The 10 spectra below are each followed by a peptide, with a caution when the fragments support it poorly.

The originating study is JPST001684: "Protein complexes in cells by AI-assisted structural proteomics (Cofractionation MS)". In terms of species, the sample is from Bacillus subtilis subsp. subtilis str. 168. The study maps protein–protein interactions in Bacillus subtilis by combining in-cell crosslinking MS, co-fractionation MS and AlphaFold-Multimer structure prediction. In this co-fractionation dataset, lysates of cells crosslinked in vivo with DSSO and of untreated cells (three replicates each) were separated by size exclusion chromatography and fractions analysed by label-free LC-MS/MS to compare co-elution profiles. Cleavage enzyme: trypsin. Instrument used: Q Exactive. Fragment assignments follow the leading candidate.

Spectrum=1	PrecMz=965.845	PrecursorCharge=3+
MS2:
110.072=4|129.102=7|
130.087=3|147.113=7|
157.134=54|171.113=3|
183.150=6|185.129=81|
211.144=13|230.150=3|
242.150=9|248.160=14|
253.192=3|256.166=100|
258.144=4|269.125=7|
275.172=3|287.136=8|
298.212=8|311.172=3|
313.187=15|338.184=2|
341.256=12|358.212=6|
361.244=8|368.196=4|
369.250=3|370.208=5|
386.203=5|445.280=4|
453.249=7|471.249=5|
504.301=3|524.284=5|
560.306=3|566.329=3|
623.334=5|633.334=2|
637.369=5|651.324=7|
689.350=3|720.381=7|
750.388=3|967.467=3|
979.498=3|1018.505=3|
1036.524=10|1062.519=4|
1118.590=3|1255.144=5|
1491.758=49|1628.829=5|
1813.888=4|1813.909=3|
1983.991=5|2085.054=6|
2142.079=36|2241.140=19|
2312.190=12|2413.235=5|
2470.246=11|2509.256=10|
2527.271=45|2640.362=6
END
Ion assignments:
- y1 +K, 147.113
- y2 +T, 248.160
- y3 +I, 361.244
- y4 +E(me), 504.301
- y6 +SE, 720.381
- y10, 1118.590
- y13 +PEF, 1491.758
- y14 +H, 1628.829
- y16 +NA, 1813.888
- y18 +GI, 1983.991
- y19 +T, 2085.054
- y20 +G, 2142.079
- y21 +V, 2241.140
- y22 +A, 2312.190
- y23 +T, 2413.235
- y24 +G, 2470.246
- y25 +G, 2527.271
- y26 +I, 2640.362
- b2 +AL, 185.129
- b3 +A, 256.166
- b4 +I, 369.250
- y1-H2O, 129.102
- y1-NH3, 130.087
- y2-H2O, 230.150
- y12-NH3++, 689.350
- y20-H2O++, 1062.519
- y25-H2O, 2509.256
- y25-H2O++, 1255.144
- b7-H2O, 566.329
- b8-H2O, 637.369
- a2, 157.134
- a4, 341.256
- int IG, 171.113
- int AIG, 242.150
- int VGT, 258.144
- int GGTA, 287.136
- int LAI, 298.212
- int TGIN, 386.203
- Imm-H, 110.072
Peptide: ALAIGGTAVGTGINAHPEFGELVSEE(me)ITK (confidence 0.85); else ALAIGGTAVGTGINAHPEFGELVSE(me)EITK (confidence 0.05)
Calculated monoisotopic mass: 2894.5026 Da; Protein: Fumarate hydratase class II (fumC, P07343); Location: 222-250; Organism: Bacillus subtilis

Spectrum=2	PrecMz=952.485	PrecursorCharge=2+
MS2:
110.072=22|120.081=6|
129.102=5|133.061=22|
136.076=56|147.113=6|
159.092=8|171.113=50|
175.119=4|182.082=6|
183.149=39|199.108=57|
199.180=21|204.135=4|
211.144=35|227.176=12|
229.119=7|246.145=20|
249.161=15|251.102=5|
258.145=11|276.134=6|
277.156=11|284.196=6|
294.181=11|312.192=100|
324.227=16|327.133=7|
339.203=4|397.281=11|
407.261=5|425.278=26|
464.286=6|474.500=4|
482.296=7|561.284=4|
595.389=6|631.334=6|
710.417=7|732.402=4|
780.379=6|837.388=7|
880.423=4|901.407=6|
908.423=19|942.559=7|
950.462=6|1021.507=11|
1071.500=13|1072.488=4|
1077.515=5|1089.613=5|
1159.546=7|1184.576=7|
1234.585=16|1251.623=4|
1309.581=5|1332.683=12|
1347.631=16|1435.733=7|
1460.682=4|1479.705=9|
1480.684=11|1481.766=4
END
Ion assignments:
- y1 +N, 133.061
- y2 +L, 246.145
- y6, 780.379
- y10, 1309.581
- y12 +GL, 1479.705
- b2 +TP, 199.108
- b3 +I, 312.192
- b4 +L, 425.278
- b5 +G, 482.296
- b6 +L, 595.389
- b7 +D, 710.417
- b11++, 631.334
- b12 +A, 1332.683
- y2-NH3, 229.119
- b3-H2O, 294.181
- b4-H2O, 407.261
- b5-H2O, 464.286
- a2, 171.113
- a3, 284.196
- a4, 397.281
- int PI-CO, 183.149
- int IL-CO, 199.180
- int PI, 211.144
- int IL, 227.176
- int YL-CO, 249.161
- int YL, 277.156
- int PIL, 324.227
- int YY, 327.133
- Imm-H, 110.072
- Imm-Y, 136.076
- Imm-W, 159.092
Peptide: TPILGLDVWEHAYYLN (confidence 0.99)
Calculated monoisotopic mass: 1902.9516 Da; Protein: Superoxide dismutase [Mn] (sodA, P54375); Location: 158-173; Organism: Bacillus subtilis

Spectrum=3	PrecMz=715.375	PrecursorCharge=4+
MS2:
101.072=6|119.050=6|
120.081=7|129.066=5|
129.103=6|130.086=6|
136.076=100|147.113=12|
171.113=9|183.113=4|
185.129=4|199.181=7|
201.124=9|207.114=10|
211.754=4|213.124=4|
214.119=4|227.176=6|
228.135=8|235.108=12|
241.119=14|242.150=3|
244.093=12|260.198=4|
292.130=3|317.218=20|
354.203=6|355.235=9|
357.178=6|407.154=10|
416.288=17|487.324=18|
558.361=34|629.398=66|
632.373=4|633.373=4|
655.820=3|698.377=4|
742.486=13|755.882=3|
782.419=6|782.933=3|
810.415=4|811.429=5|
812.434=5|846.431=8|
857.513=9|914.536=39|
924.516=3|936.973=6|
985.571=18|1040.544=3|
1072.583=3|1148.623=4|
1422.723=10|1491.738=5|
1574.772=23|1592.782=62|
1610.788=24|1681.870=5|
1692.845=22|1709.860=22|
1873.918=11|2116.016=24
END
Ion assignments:
- y1 +K, 147.113
- y2 +L, 260.198
- y3 +G, 317.218
- y4 +V, 416.288
- y5 +A, 487.324
- y6 +A, 558.361
- y7 +A, 629.398
- y8 +I, 742.486
- y9 +D, 857.513
- y10 +G, 914.536
- y11 +A, 985.571
- y12 +Y, 1148.623
- b2 +IL, 227.176
- b3 +Q, 355.235
- b12, 1422.723
- b14 +ST, 1610.788
- b15 +V, 1709.860
- b16++ +Y, 936.973
- b19 +AGD, 2116.016
- y1-H2O, 129.103
- y1-NH3, 130.086
- b13-H2O, 1491.738
- b14-H2O, 1592.782
- b15-NH3, 1692.845
- b15-H2O++, 846.431
- a2, 199.181
- a15, 1681.870
- int AG, 129.066
- int AV, 171.113
- int IS-H2O, 183.113
- int IA, 185.129
- int IS, 201.124
- int YA-CO, 207.114
- int AAA, 214.119
- int AVG, 228.135
- int YA, 235.108
- int LQ, 242.150
- int AGD, 244.093
- int YAG, 292.130
- int AGDI, 357.178
- int YAGD, 407.154
- Imm-Q, 101.072
- Imm-Y, 136.076
Peptide: ILQMHANSREEISTVYAGDIAAAVGLK selected as M+1 (confidence 0.90)
Calculated monoisotopic mass: 2856.4804 Da; Protein: Elongation factor G (fusA, P80868); Location: 354-380; Organism: Bacillus subtilis

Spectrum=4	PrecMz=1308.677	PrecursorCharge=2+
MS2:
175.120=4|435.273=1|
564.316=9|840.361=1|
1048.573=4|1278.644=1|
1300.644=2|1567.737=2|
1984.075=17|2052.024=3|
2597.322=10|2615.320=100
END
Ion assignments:
- y1 +R, 175.120
- y3 +FI, 435.273
- y4 +E, 564.316
- y8, 1048.573
- y16, 1984.075
- b8, 840.361
- b14, 1567.737
- b18, 2052.024
- precursor, 2615.320
Peptide: GMTLNDAHIFVRPDQIKDEFIR selected as M+1 (confidence 0.90)
Calculated monoisotopic mass: 2614.3326 Da; Protein: Threonine--tRNA ligase 1 (thrS, P18255); Location: 382-403; Organism: Bacillus subtilis

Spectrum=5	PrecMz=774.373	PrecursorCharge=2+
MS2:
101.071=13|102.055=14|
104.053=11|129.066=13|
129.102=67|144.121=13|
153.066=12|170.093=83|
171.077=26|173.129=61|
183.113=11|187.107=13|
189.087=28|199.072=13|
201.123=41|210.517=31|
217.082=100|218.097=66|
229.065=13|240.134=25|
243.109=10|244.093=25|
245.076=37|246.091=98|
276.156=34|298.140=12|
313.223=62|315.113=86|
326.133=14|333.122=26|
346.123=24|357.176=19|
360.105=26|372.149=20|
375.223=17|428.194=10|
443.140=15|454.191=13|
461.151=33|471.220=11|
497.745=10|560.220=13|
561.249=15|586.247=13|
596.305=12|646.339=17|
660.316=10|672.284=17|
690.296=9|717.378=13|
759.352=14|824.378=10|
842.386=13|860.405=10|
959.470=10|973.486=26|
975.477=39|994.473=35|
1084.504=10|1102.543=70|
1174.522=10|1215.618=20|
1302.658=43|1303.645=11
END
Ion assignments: none
Peptide: no confident match

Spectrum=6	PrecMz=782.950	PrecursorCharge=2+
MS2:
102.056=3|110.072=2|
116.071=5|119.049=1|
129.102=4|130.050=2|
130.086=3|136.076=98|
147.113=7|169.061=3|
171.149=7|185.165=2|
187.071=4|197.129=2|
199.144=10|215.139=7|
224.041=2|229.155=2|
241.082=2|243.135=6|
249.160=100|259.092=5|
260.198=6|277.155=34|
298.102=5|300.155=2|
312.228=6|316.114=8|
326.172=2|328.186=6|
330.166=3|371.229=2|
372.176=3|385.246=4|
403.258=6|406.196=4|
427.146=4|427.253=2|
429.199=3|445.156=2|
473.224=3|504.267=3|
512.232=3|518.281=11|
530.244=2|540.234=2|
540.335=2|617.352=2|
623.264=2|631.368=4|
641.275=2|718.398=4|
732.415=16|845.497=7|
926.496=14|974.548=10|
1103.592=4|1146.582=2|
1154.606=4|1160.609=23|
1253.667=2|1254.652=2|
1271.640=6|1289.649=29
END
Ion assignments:
- y1 +K, 147.113
- y8, 926.496
- y10 +DI, 1154.606
- y11 +V, 1253.667
- b2 +VV, 199.144
- b3 +L, 312.228
- y1-H2O, 129.102
- y1-NH3, 130.086
- y3-NH3, 328.186
- a2, 171.149
- Imm-E, 102.056
Peptide: VVLVDIPQLENPTK (confidence 0.65)

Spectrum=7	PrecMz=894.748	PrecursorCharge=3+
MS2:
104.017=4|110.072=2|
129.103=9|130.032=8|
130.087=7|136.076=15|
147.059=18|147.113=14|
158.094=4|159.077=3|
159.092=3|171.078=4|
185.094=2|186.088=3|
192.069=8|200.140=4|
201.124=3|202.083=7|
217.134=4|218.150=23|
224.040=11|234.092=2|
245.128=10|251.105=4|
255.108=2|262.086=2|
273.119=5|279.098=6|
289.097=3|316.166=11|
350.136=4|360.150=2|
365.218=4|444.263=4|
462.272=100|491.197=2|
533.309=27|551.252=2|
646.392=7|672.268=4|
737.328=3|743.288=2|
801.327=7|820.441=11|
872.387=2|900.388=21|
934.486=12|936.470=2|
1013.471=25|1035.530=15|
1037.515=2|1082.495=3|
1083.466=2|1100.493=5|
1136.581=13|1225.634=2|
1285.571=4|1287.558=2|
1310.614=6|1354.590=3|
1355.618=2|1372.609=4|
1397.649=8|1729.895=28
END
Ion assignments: none
Peptide: no peptide assigned

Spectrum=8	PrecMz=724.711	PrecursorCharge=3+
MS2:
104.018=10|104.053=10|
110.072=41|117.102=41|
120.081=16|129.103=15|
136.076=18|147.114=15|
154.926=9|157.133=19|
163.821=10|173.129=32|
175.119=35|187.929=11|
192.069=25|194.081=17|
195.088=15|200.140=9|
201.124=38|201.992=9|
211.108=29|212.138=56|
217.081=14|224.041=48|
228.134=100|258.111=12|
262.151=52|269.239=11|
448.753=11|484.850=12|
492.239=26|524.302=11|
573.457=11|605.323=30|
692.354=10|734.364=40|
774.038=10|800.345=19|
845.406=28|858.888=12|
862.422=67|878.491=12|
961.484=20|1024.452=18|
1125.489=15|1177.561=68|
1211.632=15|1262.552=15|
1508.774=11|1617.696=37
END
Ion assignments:
- y1 +R, 175.119
- y2 +S, 262.151
- y4 +SE(me), 492.239
- y5 +L, 605.323
- y6 +E, 734.364
- y7 +Q, 862.422
- y8 +V, 961.484
- y10 +SE, 1177.561
- b2 +SL, 201.124
- b8++, 448.753
- b11 +VSE, 1211.632
- y7-NH3, 845.406
- b8-H2O, 878.491
- a2, 173.129
Peptide: SLLRNPNTVSEVQELSE(me)SR (confidence 0.85)
Calculated monoisotopic mass: 2171.1182 Da; Protein: 2-oxoglutarate dehydrogenase E1 component (odhA, P23129); Location: 787-805; Organism: Bacillus subtilis

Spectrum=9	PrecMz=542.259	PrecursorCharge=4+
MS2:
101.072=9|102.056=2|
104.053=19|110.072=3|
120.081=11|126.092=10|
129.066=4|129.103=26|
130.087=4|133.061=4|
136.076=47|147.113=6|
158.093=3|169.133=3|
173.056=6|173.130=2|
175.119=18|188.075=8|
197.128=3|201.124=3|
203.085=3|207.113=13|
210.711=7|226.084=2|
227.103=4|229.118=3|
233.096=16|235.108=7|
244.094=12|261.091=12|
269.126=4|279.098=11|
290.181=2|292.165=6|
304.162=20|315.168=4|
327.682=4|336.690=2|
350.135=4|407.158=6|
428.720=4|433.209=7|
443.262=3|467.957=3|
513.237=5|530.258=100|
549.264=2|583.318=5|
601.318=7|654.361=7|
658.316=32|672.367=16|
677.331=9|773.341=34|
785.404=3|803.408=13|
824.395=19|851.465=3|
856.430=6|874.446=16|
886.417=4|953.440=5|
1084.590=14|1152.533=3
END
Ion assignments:
- y1 +R, 175.119
- y2 +E, 304.162
- y3 +E, 433.209
- y4 +P, 530.258
- y6 +GA, 658.316
- y7 +D, 773.341
- b4, 443.262
- b7 +GTA, 672.367
- b7++, 336.690
- b8 +M, 803.408
- b9 +A, 874.446
- b11 +YD, 1152.533
- y1-NH3, 158.093
- b6-H2O, 583.318
- b6-H2O++, 292.165
- b7-H2O, 654.361
- b7-H2O++, 327.682
- b8-H2O, 785.404
- b9-H2O, 856.430
- b9-H2O++, 428.720
- int GA, 129.066
- int DG, 173.056
- int ID-CO, 201.124
- int AM, 203.085
- int AY-CO, 207.113
- int PE, 227.103
- int ID, 229.118
- int AY, 235.108
- int DQ, 244.094
- int YD, 279.098
- int SGK(ac), 315.168
- int AYD, 350.135
- int YDQ, 407.158
- Imm-Q, 101.072
- Imm-E, 102.056
- Imm-M, 104.053
- Imm-K(ac)-NH3, 126.092
- Imm-Y, 136.076
Peptide: KSGK(ac)GTAMAYDQIDGAPEER (confidence 0.80)

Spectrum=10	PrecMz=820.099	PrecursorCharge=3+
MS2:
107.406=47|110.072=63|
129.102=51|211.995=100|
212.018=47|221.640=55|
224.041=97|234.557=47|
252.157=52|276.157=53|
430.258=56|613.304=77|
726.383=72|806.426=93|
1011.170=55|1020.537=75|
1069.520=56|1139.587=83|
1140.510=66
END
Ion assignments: none
Peptide: unidentified